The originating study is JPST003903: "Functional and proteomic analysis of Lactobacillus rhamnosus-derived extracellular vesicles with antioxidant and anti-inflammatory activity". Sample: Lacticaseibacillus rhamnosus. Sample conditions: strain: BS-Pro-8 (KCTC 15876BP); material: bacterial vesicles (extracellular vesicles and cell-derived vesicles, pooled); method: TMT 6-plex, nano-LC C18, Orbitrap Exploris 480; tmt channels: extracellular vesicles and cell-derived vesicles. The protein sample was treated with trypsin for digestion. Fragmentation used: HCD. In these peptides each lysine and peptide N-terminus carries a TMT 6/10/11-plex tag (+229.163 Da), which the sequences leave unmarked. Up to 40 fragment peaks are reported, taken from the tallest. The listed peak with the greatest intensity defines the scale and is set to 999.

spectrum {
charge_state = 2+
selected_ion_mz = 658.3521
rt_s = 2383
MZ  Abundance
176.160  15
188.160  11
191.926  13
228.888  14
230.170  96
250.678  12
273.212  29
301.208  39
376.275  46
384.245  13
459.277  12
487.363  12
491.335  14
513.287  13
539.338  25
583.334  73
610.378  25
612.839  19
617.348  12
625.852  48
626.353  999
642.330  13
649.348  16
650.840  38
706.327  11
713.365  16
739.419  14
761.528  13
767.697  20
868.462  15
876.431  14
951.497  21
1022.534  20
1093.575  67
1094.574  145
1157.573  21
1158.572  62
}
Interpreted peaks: y1+ (376.275) | y2+ (539.338) | y3+ (610.378) | y4+ (739.419) | y5+ (868.462) | b1+ (301.208) | b4+ (706.327) | y6-CH4SO+ (951.497) | b2-CH4SO+ (384.245) | b3-CH4SO+ (513.287) | b4-CH4SO+ (642.330) | b5-CH4SO+ (713.365) | b6-CH4SO+ (876.431) | a1+ (273.212) | precursor-CH4SO++ (626.353) | precursor-H2O++ (649.348) | intact tag (230.170)
Peptide: AM(ox)EEAYK
ID confidence: 90%
Alternative assignments: none close
Modified residues: oxidation on M2 | Formula: C52[13C]8H96N10[15N]2O18S | Theoretical neutral mass: 1314.6895 Da | Mass error: +0.1 ppm | Share of listed intensity explained: 69% | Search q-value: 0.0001 | Stretches of unproven order: none